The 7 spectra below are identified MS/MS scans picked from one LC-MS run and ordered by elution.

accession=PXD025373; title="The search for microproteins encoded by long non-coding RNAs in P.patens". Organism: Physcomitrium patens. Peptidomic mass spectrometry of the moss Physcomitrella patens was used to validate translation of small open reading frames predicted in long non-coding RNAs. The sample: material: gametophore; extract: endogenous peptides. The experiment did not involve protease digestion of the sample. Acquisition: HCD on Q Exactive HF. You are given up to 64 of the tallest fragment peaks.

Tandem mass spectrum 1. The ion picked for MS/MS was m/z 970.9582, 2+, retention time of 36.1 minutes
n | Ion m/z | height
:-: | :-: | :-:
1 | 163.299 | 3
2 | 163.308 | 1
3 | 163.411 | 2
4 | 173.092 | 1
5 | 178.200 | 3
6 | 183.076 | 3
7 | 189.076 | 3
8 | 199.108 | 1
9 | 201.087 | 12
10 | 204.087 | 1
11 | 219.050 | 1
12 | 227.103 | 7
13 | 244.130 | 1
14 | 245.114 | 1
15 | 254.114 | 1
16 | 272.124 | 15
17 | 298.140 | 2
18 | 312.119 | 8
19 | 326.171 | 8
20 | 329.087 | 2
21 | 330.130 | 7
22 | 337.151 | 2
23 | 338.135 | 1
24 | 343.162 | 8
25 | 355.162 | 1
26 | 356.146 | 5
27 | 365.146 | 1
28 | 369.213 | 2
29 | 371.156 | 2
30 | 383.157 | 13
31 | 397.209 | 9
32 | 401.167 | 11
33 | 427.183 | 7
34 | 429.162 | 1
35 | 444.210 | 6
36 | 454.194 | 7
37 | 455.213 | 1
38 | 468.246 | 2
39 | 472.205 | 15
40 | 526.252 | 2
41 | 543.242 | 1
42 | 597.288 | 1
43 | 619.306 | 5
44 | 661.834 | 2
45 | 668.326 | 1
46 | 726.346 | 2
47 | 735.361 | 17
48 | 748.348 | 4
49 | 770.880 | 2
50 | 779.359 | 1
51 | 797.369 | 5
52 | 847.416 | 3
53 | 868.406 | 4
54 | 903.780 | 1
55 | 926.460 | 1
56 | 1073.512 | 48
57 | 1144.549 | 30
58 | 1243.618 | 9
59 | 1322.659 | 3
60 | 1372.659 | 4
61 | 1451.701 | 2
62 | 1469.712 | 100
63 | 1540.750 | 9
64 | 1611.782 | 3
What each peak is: 619.306 y5; 748.348 y6 +E; 847.416 y7 +V; 1073.512 y9 +PE; 1144.549 y10 +A; 1243.618 y11 +V; 1372.659 y12 +E; 1469.712 y13 +P; 735.361 y13(2+); 1540.750 y14 +A; 770.880 y14(2+); 1611.782 y15 +A; 201.087 b2 +EA; 330.130 b3 +E; 401.167 b4 +A; 472.205 b5 +A; 797.369 b8 +PEV; 868.406 b9 +A; 1451.701 y13-18; 183.076 b2-18; 312.119 b3-18; 383.157 b4-18; 454.194 b5-18; 779.359 b8-18; 173.092 a2; 444.210 a5; 199.108 int. PE-28; 227.103 int. PE; 254.114 int. AEA-18; 272.124 int. AEA; 298.140 int. APE; 326.171 int. PEV; 343.162 int. AEAA; 397.209 int. APEV; 455.213 int. PEVE
Suggested sequence: EAEAAPEVAPEVESREVE
Confidence in the match: 0.99
Calculated mass: 1939.9011 Da; Backbone bonds with an ion: 11 of 17; Precursor neutral mass: 1939.902 Da

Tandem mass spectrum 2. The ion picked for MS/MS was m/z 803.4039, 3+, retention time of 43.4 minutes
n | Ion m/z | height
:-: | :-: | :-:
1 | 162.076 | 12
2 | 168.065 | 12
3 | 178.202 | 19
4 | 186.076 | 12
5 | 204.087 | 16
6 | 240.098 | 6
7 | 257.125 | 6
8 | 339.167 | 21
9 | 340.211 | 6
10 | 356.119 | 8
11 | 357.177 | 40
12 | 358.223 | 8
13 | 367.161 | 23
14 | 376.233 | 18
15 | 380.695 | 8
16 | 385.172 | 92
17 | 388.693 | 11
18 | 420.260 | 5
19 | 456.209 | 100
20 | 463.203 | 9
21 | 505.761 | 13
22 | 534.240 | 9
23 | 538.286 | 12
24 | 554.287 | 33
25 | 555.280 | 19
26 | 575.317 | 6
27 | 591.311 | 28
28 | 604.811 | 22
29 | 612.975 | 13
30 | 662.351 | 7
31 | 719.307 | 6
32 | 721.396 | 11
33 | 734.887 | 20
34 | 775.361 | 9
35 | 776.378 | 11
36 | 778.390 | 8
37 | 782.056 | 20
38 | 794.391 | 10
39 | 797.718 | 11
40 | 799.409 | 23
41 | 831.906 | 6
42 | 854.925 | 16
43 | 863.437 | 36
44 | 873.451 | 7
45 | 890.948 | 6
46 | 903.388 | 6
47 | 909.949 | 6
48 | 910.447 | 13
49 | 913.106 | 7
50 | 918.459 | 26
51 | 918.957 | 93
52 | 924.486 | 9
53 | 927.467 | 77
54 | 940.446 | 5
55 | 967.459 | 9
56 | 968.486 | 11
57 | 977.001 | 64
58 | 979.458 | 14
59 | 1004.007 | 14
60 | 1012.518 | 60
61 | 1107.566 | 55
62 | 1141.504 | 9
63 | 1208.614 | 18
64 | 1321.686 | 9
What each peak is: 873.451 y8; 505.761 y9(2+) +H; 1107.566 y10 +P; 554.287 y10(2+); 1208.614 y11 +T; 604.811 y11(2+); 734.887 y13(2+) +FL; 799.409 y14(2+) +E; 863.437 y15(2+) +Q; 927.467 y16(2+) +Q; 977.001 y17(2+) +V; 1012.518 y18(2+) +A; 385.172 b4; 456.209 b5 +A; 555.280 b6 +V; 940.446 b9 +QQE; 854.925 y15-17(2+); 918.459 y16-18(2+); 918.957 y16-17(2+); 968.486 y17-17(2+); 1004.007 y18-17(2+); 367.161 b4-18; 357.177 a4; 257.125 int. QQ; 463.203 int. PHNN; 534.240 int. PHNNA
Suggested sequence: (pyro)-QSSVAVQQEFLTPHNNARKDVG
Confidence in the match: 0.99
Calculated mass: 2407.1880 Da; Backbone bonds with an ion: 10 of 21; Precursor neutral mass: 2407.190 Da

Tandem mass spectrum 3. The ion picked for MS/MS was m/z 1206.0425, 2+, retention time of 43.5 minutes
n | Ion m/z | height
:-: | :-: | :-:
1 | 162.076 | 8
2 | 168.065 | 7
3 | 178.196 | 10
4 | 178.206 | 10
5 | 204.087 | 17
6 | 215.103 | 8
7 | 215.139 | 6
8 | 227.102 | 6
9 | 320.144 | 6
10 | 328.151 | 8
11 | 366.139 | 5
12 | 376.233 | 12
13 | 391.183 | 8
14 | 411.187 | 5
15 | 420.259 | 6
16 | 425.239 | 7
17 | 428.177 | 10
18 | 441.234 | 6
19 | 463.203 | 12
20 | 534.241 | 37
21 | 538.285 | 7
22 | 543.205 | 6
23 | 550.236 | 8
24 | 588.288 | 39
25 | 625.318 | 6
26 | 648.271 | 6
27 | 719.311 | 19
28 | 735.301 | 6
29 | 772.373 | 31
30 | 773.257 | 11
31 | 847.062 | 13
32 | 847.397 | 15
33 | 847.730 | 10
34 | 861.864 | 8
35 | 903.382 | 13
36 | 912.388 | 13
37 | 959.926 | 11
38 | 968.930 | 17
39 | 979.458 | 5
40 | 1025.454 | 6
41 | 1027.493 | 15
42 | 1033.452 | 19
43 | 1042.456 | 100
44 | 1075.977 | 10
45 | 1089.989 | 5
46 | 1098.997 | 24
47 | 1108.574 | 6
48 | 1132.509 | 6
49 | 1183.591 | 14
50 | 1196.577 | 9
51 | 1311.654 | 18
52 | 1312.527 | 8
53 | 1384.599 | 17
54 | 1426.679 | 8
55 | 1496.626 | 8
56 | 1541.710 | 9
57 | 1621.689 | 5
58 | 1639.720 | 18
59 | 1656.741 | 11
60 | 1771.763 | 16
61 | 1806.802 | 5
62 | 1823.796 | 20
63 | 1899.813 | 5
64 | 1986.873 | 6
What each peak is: 588.288 y5; 772.373 y7 +PS; 1027.493 y10 +GPT; 1183.591 y11 +R; 1311.654 y13 +GA; 1426.679 y14 +D; 1541.710 y15 +D; 1656.741 y16 +D; 1771.763 y17 +D; 1899.813 y18 +Q; 1042.456 y20(2+) +PS; 1098.997 y21(2+) +L; 215.103 b2 +VD; 425.239 b4 +LP; 1384.599 b13; 1639.720 b16 +GPT; 1823.796 b18 +PS; 1025.454 b20(2+) +PE; 1075.977 b21(2+) +T; 1132.509 b22(2+) +L; 1033.452 y20-18(2+); 1089.989 y21-18(2+); 215.139 int. TL; 227.102 int. PE; 328.151 int. PET; 411.187 int. PSPE; 428.177 int. PSQD; 441.234 int. PETL; 543.205 int. PSQDD; 625.318 int. PSPETL
Suggested sequence: VDLPSQDDDDGARGPTPSPETLE
Confidence in the match: 0.99
Calculated mass: 2410.0772 Da; Backbone bonds with an ion: 16 of 22; Precursor neutral mass: 2410.070 Da

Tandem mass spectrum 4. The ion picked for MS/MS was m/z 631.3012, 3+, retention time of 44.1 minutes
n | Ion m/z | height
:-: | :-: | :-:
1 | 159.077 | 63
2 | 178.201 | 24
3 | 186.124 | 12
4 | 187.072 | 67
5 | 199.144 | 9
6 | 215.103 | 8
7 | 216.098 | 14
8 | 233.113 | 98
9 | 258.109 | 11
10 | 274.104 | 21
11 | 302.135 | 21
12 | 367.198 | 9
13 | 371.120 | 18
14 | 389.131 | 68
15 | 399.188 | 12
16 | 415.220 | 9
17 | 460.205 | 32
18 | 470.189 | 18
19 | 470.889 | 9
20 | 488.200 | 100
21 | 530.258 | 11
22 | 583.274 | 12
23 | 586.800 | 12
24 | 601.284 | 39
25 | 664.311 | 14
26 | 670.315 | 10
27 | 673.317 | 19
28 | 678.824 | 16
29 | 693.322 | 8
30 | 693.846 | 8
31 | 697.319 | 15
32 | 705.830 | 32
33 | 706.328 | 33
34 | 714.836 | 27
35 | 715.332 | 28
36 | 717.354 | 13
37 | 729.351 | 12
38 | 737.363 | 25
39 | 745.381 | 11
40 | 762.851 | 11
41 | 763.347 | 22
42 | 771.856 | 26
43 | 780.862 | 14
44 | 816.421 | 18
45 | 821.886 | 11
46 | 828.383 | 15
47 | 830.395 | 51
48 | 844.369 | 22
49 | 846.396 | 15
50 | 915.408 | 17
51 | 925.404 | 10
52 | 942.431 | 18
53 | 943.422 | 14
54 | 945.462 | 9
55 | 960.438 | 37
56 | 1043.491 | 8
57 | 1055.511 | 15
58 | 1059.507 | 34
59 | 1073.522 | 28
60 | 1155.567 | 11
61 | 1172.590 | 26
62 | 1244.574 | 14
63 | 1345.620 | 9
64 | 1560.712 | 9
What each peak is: 233.113 y2 +VD; 187.072 b2 +DA; 274.104 b3 +S; 389.131 b4 +D; 488.200 b5 +V; 601.284 b6 +I; 715.332 b7 +N; 844.369 b8 +E; 915.408 b9 +A; 1244.574 b12 +KSN; 1345.620 b13 +T; 673.317 b13(2+); 1560.712 b15 +TN; 780.862 b15(2+); 830.395 b16(2+) +V; 215.103 y2-18; 693.846 y13-18(2+); 371.120 b4-18; 470.189 b5-18; 583.274 b6-18; 697.319 b7-18; 664.311 b13-18(2+); 714.836 b14-18(2+); 771.856 b15-18(2+); 821.886 b16-17(2+); 159.077 a2; 460.205 a5; 199.144 int. VV; 216.098 int. NT; 302.135 int. SDV; 415.220 int. SDVI
Suggested sequence: DASDVINEAKSNTTNVVD
Confidence in the match: 0.99
Calculated mass: 1890.8807 Da; Backbone bonds with an ion: 12 of 17; Precursor neutral mass: 1890.882 Da

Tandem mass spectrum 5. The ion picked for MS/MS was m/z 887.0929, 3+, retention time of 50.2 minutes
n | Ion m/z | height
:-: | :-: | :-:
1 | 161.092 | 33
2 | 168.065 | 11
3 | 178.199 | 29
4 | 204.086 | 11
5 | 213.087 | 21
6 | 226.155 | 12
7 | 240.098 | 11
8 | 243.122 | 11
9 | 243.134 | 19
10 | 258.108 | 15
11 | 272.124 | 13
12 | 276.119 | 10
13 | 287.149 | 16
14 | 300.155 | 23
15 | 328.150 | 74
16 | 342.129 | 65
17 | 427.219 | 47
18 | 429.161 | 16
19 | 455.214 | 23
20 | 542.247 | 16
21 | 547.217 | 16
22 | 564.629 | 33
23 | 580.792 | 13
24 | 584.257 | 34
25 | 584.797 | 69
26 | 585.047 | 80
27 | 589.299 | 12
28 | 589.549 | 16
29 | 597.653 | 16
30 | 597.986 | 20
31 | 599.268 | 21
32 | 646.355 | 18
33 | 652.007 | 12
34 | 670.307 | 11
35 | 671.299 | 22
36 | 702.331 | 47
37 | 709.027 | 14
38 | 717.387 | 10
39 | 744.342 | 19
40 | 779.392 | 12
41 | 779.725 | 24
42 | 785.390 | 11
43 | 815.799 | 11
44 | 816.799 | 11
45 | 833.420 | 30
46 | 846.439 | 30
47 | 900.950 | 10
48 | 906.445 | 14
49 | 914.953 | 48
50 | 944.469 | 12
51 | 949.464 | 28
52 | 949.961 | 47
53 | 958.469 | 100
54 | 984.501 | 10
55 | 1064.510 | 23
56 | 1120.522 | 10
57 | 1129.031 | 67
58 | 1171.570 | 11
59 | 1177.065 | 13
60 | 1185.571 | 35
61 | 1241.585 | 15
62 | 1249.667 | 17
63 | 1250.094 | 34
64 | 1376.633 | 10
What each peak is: 161.092 y2 +AA; 744.342 y7; 1249.667 b11; 833.420 b15(2+); 914.953 b16(2+) +Y; 958.469 b17(2+) +S; 1064.510 b19(2+) +PD; 1129.031 b20(2+) +E; 1185.571 b21(2+) +L; 1250.094 b22(2+) +E; 272.124 y3-18; 906.445 b16-17(2+); 949.464 b17-18(2+); 949.961 b17-17(2+); 1120.522 b20-17(2+); 1177.065 b21-17(2+); 1241.585 b22-17(2+); 342.129 int. PDE; 429.161 int. SPDE; 455.214 int. PDEL; 584.257 int. PDELE
Suggested sequence: VRFDKVNYAGVSTNNYSPDELEAA
Confidence in the match: 0.90
Calculated mass: 2658.2562 Da; Backbone bonds with an ion: 8 of 23; Precursor neutral mass: 2658.257 Da

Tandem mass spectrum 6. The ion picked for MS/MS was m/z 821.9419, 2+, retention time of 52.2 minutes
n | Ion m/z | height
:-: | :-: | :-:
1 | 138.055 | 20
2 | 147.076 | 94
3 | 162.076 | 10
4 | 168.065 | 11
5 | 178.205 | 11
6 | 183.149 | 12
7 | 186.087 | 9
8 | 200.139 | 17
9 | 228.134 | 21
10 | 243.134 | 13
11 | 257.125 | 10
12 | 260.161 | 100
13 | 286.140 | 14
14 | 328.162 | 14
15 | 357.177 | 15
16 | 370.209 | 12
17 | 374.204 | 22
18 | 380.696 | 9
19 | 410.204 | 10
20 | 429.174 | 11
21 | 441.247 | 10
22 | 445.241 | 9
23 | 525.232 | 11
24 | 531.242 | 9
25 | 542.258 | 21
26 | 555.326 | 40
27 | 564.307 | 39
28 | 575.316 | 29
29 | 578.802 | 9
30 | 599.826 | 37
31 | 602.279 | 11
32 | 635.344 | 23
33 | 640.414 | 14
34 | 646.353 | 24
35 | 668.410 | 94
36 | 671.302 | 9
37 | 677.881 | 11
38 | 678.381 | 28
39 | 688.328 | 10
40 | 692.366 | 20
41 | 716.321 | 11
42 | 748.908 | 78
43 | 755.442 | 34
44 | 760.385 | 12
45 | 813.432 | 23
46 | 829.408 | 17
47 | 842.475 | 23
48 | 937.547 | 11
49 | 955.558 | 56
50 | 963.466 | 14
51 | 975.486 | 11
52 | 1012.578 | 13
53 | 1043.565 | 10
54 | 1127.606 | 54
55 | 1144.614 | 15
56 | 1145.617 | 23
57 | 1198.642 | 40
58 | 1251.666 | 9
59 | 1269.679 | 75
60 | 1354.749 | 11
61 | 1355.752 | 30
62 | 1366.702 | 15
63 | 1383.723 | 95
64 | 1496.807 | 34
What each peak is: 147.076 y1 +Q; 260.161 y2 +L; 374.204 y3 +N; 445.241 y4 +A; 688.328 y7 +GDA; 555.326 b6; 668.410 b7 +I; 755.442 b8 +S; 842.475 b9 +S; 955.558 b10 +L; 1012.578 b11 +G; 1127.606 b12 +D; 564.307 b12(2+); 1198.642 b13 +A; 599.826 b13(2+); 1269.679 b14 +A; 635.344 b14(2+); 1383.723 b15 +N; 692.366 b15(2+); 1496.807 b16 +L; 748.908 b16(2+); 243.134 y2-17; 357.177 y3-17; 671.302 y7-17; 937.547 b10-18; 1251.666 b14-18; 1366.702 b15-17; 640.414 a7; 813.432 p-17(2+); 186.087 int. AN; 200.139 int. NL-28; 228.134 int. NL; 257.125 int. AAN; 286.140 int. LGD; 328.162 int. VGGN; 370.209 int. AANL
Suggested sequence: KVGGNVISSLGDAANLQ
Confidence in the match: 0.99
Calculated mass: 1641.8686 Da; Backbone bonds with an ion: 11 of 16; Precursor neutral mass: 1641.869 Da

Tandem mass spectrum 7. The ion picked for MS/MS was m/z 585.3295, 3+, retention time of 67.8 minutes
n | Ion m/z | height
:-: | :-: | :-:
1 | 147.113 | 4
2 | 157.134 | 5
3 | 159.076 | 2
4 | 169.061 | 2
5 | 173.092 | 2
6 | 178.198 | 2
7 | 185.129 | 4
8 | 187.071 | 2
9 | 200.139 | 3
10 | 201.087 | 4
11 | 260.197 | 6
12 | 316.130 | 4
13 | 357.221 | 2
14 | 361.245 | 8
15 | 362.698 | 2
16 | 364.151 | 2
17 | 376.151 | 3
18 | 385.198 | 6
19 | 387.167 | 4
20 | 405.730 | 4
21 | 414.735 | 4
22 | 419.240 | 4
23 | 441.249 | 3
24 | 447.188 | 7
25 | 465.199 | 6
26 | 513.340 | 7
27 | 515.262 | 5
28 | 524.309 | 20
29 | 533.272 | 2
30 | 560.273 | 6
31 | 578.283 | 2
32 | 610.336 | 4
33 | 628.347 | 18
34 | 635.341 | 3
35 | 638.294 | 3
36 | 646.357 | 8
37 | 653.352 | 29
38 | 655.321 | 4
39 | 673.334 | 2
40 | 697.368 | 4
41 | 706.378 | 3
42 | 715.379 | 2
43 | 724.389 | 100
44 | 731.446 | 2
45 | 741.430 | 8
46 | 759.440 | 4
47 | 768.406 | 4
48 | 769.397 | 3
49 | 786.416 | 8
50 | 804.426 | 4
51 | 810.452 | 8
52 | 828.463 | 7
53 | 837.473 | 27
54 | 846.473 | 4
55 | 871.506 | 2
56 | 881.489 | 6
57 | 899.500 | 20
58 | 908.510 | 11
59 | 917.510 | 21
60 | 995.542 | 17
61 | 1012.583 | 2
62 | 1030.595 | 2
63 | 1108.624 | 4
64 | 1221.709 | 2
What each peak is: 147.113 y1 +K; 260.197 y2 +I; 361.245 y3 +T; 524.309 y4 +Y; 653.352 y5 +E; 724.389 y6 +A; 362.698 y6(2+); 837.473 y7 +I; 419.240 y7(2+); 908.510 y8 +A; 995.542 y9 +S; 1108.624 y10 +I; 1221.709 y11 +I; 187.071 b2 +EG; 533.272 b5 +FAK; 646.357 b6 +I; 759.440 b7 +I; 846.473 b8 +S; 917.510 b9 +A; 1030.595 b10 +I; 697.368 b13(2+) +AEY; 635.341 y5-18; 706.378 y6-18; 169.061 b2-18; 316.130 b3-18; 387.167 b4-18; 515.262 b5-18; 628.347 b6-18; 741.430 b7-18; 828.463 b8-18; 414.735 b8-18(2+); 899.500 b9-18; 1012.583 b10-18; 159.076 a2; 731.446 a7; 157.134 int. AI-28; 173.092 int. AE-28; 185.129 int. AI; 200.139 int. AK; 201.087 int. AE; 364.151 int. AEY; 465.199 int. AEYT
Suggested sequence: EGFAKIISAIAEYTIK
Confidence in the match: 0.99
Calculated mass: 1752.9662 Da; Backbone bonds with an ion: 12 of 15; Precursor neutral mass: 1752.967 Da